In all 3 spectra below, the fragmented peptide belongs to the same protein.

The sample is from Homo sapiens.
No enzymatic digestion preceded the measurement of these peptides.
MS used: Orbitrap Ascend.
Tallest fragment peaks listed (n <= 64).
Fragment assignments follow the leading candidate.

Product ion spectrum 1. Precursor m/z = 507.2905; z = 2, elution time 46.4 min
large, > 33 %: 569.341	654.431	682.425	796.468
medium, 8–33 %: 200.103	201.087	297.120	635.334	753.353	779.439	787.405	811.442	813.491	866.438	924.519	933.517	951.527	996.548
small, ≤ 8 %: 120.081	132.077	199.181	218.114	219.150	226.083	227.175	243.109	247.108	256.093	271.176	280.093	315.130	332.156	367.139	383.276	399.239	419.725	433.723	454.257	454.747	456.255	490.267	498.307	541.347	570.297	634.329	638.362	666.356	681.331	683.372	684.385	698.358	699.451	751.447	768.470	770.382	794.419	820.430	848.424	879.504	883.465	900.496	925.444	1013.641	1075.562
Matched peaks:
mz,ion
218.11,y2
332.16,y3
787.41,y7
900.50,y8
227.18,b2
383.28,b3
498.31,b4
569.34,b5
682.43,b6
796.47,b7
924.52,b8
200.10,y2-H2O
201.09,y2-NH3
315.13,y3-NH3
770.38,y7-NH3
883.47,y8-NH3
779.44,b7-NH3
454.26,b8-NH3 2+
199.18,a2
541.35,a5
654.43,a6
768.47,a7
243.11,internal-NQ
456.26,internal-LRDA
Interpretation: ILRDALNQA
Probability: 99%

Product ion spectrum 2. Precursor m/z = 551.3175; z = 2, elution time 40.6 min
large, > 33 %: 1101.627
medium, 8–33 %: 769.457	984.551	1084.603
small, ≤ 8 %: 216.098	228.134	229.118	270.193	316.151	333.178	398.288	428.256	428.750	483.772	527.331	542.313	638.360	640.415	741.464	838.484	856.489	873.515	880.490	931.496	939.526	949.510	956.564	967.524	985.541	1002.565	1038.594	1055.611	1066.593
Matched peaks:
mz,ion
333.18,y3
270.19,b2
398.29,b3
527.33,b4
640.42,b5
769.46,b6
856.49,b7
428.75,b7 2+
984.55,b8
228.13,y2-H2O
229.12,y2-NH3
316.15,y3-NH3
838.48,b7-H2O
967.52,b8-NH3
483.77,b8-H2O 2+
741.46,a6
542.31,parent-H2O 2+
1101.63,parent
Interpretation: RLKELESQV
Probability: 99%

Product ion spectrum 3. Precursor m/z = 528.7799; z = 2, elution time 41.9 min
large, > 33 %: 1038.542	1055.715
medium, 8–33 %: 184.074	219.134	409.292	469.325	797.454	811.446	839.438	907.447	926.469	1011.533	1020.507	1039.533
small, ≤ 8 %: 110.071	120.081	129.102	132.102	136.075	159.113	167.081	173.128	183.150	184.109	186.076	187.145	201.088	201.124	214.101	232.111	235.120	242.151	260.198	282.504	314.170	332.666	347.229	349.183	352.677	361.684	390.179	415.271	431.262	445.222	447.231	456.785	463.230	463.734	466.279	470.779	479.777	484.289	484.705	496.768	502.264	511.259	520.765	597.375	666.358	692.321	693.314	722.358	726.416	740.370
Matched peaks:
mz,ion
132.10,y1
260.20,y2
347.23,y3
484.29,y4
597.38,y5
726.42,y6
797.45,y7
463.23,b8 2+
466.28,y4-H2O
692.32,b6-H2O
390.18,b7-H2O 2+
907.45,b8-H2O
232.11,a2
110.07,H immonium
Interpretation: QMAELHSKL
Probability: 99%

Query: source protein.
Ribosome-binding protein 1 (RRBP1, Q9P2E9).

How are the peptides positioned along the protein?
ILRDALNQA (804-812), QMAELHSKL (914-922), RLKELESQV (988-996).

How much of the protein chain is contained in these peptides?
They cover 2% of the protein, 27 of its 1410 residues.